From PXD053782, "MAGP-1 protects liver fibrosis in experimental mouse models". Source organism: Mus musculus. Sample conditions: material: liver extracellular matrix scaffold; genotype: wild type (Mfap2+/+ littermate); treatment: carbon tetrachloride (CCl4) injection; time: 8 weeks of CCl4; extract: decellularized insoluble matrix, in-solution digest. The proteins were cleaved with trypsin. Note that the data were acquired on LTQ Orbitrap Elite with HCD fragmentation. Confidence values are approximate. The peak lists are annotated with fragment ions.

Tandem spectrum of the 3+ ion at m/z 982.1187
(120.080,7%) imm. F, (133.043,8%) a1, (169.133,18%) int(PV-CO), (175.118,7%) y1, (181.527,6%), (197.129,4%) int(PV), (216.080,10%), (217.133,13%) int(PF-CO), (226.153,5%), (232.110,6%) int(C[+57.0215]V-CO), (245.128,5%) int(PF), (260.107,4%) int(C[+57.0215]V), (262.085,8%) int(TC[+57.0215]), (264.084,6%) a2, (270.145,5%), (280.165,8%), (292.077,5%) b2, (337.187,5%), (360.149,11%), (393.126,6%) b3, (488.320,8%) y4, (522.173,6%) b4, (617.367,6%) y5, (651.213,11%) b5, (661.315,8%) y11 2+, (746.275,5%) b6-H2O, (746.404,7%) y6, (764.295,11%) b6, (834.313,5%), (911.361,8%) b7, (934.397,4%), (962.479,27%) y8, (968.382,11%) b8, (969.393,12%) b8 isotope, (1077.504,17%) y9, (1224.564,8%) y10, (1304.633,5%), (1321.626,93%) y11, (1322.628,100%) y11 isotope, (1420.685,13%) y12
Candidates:
  C[+57.0215]MTEEIFGPVTC[+57.0215]VVPFDSEEEVITR: 99%
PTMs: carbamidomethylation on C1 and carbamidomethylation on C12; Formula: C127H198N30O44S3; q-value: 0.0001; Protein: 2-aminomuconic semialdehyde dehydrogenase (Aldh8a1, Q8BH00); Location: 387-411; Residues whose order the peaks leave open: C1-M2, P9-V13, S18-E19, V22-T24